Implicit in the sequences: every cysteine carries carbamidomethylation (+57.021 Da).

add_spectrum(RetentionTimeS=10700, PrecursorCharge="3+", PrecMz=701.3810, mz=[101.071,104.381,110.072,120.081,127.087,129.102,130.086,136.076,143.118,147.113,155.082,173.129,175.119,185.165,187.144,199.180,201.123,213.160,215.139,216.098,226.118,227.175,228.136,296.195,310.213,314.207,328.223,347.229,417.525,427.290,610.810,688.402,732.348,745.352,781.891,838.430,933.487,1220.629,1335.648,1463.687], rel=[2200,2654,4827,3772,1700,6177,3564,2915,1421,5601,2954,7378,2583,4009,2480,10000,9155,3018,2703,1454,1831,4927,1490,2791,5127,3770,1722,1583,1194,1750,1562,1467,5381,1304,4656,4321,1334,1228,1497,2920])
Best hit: ILTVLVGADSEATRAEESLK, near certain
Modifications: none | Molecular formula: C90H156N24O33 | Calculated monoisotopic mass: 2101.1267 Da | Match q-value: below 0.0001 | Organism: Bordetella bronchiseptica
Fragment matches:
m/z 199.180: a2
m/z 201.123: TV internal
m/z 173.129: TV-CO internal
m/z 129.102: y1-H2O
m/z 147.113: y1
m/z 732.348: y14²⁺
m/z 310.213: b3-H2O
m/z 227.175: b2
m/z 781.891: y15²⁺
m/z 838.430: y16²⁺
m/z 185.165: VL-CO internal
m/z 314.207: LTV internal
m/z 130.086: y1-NH3
m/z 213.160: VL internal
m/z 1463.687: y14
m/z 296.195: LTV-H2O internal
m/z 215.139: LT internal
m/z 187.144: LT-CO internal
m/z 427.290: b4
m/z 328.223: b3
m/z 347.229: y3
m/z 610.810: y11²⁺
m/z 1335.648: y12
m/z 228.136: VGA internal
m/z 933.487: y8
m/z 1220.629: y11

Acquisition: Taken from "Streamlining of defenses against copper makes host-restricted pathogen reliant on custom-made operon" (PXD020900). Biological source: Bordetella bronchiseptica. Recorded for this sample: material: cells; medium: Stainer-Scholte medium. Cleaved with trypsin. Spectrometer: Q Exactive.